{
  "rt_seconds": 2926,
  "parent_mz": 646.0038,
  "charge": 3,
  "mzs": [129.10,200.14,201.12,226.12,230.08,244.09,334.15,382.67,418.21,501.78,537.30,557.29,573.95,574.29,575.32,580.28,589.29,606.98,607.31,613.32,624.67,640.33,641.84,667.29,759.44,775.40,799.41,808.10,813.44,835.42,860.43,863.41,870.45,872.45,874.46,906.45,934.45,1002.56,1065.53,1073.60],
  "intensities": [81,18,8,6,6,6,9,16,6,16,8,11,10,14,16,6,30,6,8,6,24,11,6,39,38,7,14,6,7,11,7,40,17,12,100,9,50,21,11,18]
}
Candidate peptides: {"M[Oxidation]ERYAPVAKDLASRDVV": "99%"}
Chemical formula: C83H138N24O27S
Calculated mass: 1934.9884 Da
Precursor mass error: +0.6 ppm
Explained intensity: 71%
Organism: Homo sapiens
Measured neutral mass: 1934.990 Da
Peak identities: {"200.14": "int. AK", "334.15": "b5^2", "382.67": "b6^2", "501.78": "y9^2", "537.30": "y10^2", "575.32": "y5", "580.28": "b10-H2O^2", "589.29": "b10^2", "624.67": "p-CH4SO^3", "640.33": "p-NH3^3", "667.29": "b5", "759.44": "y7", "799.41": "b7-CH4SO", "835.42": "a7", "860.43": "b15^2", "863.41": "b7", "870.45": "b8-CH4SO", "874.46": "y8", "906.45": "a8", "934.45": "b8", "1002.56": "y9", "1073.60": "y10"}

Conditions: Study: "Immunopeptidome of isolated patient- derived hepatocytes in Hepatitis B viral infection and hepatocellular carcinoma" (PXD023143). Sample source (organism): Homo sapiens. The sample: extract: HLA-I bound peptides (immunoprecipitation). Peptides analyzed as is, no protease digest. Spectra were recorded on Orbitrap Fusion Lumos using HCD fragmentation.